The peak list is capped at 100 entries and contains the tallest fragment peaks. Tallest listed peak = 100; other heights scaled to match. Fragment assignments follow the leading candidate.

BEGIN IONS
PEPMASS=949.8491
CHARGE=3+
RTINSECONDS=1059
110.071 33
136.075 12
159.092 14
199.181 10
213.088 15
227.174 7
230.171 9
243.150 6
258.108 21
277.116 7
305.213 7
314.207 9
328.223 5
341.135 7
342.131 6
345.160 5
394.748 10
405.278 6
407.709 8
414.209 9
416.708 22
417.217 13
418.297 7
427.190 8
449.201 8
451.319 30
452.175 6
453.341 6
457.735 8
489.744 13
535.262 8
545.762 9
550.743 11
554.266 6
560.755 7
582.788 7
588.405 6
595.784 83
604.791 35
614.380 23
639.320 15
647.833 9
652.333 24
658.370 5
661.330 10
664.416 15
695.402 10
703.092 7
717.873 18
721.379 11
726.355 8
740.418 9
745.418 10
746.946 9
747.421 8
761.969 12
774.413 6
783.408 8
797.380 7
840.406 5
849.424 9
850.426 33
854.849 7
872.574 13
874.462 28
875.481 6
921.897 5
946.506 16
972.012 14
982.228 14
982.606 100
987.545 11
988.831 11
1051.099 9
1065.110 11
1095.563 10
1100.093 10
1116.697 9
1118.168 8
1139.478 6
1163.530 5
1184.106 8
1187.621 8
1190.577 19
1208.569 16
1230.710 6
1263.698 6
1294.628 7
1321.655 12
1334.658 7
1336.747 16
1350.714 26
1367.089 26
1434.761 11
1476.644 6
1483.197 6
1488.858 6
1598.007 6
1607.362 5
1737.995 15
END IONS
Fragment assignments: {"136.075": "imm. Y", "159.092": "imm. W", "305.213": "whole tag", "451.319": "y(1)", "614.380": "y(2)", "721.379": "b(3)", "745.418": "y(3)", "850.426": "b(4)", "874.462": "y(4)", "987.545": "y(5)", "1187.621": "y(7)", "1208.569": "b(7)", "1321.655": "b(8)"}
Sequence: [TMTpro]-EWTEQETLLLLEALEMYK[TMTpro]
Probability correct: 0.99
Lower-ranked matches: n/a
PTMs: a TMTpro tag on the N-terminus and a TMTpro tag on K18
Precursor mass error: -0.6 ppm
Explained intensity: 17%
Bonds covered: 10 of 17
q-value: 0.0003

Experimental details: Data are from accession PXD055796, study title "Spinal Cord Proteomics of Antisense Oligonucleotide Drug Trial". The sample material stems from Homo sapiens. Conditions of this sample: run type: fraction series; material: spinal cord tissue; extract: high-pH reversed-phase peptide fraction; fraction: 87. Peptides were produced with trypsin as the protease. These are HCD spectra acquired on Orbitrap Astral.